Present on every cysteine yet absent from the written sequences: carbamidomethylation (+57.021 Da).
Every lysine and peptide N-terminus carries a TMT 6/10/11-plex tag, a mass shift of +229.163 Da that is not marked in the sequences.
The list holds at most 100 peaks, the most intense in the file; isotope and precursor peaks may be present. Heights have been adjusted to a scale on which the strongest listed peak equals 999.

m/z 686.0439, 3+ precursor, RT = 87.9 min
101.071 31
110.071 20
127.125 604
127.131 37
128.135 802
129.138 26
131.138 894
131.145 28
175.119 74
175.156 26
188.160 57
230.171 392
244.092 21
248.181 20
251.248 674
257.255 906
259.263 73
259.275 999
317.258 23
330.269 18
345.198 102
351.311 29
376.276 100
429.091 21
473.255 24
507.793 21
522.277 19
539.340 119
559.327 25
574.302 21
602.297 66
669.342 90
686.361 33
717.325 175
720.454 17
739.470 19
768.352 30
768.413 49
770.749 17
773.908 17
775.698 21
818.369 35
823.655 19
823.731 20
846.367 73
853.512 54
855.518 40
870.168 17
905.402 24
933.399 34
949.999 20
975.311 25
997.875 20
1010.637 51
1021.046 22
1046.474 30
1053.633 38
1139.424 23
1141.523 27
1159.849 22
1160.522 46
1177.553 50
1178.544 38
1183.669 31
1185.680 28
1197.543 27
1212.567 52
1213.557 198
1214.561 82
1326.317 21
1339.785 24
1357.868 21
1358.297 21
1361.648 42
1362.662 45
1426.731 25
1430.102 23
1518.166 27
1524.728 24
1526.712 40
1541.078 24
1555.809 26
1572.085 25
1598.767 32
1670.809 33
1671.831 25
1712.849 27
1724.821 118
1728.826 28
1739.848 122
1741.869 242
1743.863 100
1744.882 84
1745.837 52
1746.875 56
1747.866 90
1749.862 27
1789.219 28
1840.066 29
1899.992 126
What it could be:
- DQEDESLNKYK 0.90
Backbone bonds with an ion: 10 of 10 | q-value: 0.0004 | From protein: Rho GDP-dissociation inhibitor 3 (MGAL_10B057277, A0A8B6CJ27) | Protein positions: 38-48 | Neutral mass: 2055.110 Da
Marked peaks: Imm-Q (101.071); reporter ion (127.125); reporter ion (127.131); reporter ion (128.135); reporter ion (129.138); reporter ion (131.138); reporter ion (131.145); cleaved tag (230.171); b1 (345.198); y1 (376.276); b2 (473.255); y2 (539.340); a3 (574.302); b3 (602.297); b4 (717.325); a5 (818.369); b5 (846.367); a6 (905.402); b6 (933.399); y4 (1010.637); b7 (1046.474); b8 (1160.522); y7 (1339.785)

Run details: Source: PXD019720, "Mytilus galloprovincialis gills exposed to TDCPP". Species of origin: Mytilus galloprovincialis. Sample conditions: run type: fraction series; material: gills; mixed conditions: control, solvent control (acetone) and TDCPP 10 µg/L at 7 and 28 days; extract: high pH reversed-phase peptide fraction; fraction: fraction 3. The proteins had been digested by trypsin. Instrument: LTQ Orbitrap Elite.